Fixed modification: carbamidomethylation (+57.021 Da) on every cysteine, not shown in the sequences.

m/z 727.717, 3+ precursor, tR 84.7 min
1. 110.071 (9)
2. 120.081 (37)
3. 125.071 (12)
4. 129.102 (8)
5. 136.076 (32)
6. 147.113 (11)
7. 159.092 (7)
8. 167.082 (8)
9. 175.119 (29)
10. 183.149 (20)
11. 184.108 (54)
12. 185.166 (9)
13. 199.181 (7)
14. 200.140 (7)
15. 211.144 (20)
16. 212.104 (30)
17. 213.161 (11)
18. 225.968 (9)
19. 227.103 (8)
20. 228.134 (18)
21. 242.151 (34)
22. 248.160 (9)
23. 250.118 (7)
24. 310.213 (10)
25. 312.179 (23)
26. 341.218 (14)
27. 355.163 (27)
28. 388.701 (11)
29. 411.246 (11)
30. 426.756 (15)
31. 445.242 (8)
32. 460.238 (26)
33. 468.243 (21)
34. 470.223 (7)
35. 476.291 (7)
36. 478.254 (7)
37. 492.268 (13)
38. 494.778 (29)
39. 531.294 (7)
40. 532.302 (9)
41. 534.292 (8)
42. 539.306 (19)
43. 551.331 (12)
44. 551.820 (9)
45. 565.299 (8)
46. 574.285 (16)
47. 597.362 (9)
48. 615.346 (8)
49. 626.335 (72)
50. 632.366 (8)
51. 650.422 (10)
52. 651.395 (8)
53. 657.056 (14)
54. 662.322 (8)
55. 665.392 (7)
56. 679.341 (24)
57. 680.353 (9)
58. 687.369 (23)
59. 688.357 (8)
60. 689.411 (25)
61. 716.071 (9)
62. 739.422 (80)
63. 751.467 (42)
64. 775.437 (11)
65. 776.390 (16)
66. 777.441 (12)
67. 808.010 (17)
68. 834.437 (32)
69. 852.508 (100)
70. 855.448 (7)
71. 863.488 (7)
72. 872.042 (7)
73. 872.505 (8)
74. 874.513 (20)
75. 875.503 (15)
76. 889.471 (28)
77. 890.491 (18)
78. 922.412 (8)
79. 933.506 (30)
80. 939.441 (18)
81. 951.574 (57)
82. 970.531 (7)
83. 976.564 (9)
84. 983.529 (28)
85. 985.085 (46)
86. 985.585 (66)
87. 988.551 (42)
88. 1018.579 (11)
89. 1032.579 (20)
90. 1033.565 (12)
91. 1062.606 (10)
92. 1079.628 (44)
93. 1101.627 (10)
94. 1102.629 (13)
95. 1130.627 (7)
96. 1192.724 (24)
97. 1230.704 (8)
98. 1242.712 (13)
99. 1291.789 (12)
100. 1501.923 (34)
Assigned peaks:
* 120.081 = imm. F
* 834.437 = y7
* 136.076 = imm. Y
* 933.506 = y8
* 460.238 = y4
* 687.369 = y6
* 1032.579 = y9
* 939.441 = b7
* 228.134 = b2
* 574.285 = y5
* 1242.712 = y11
* 147.113 = y1
* 248.160 = y2
* 922.412 = b7-NH3
* 129.102 = y1-H2O
* 200.140 = a2
* 159.092 = imm. W
Match: LNYAQWYPIVVFLNPDTK - firm, 99%
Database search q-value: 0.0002
Order not shown by the fragments: L1-N2, Y3-Y7, P8-I9, P15-D16
Apparently also in the isolation window: NPPEQLPIVLQVLLSQVHR [z=3] - y1 175.119, b2 212.104, y2 312.179, y3 411.246, y4 539.306, y5 626.335, b6 679.341, y6 739.422, y7 852.508, y8 951.574, b9 988.551, y9 1079.628, b10 1101.627, y10 1192.724, y11 1291.789, y13 1501.923

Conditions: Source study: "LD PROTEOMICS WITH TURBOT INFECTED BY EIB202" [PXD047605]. Taxonomy: Scophthalmus maximus. Experimental condition: material: liver lipid droplets; time: 48 hours post-injection; treatment: PBS injection (control). Cleavage enzyme: trypsin. Run on Q Exactive HF, fragmented with HCD.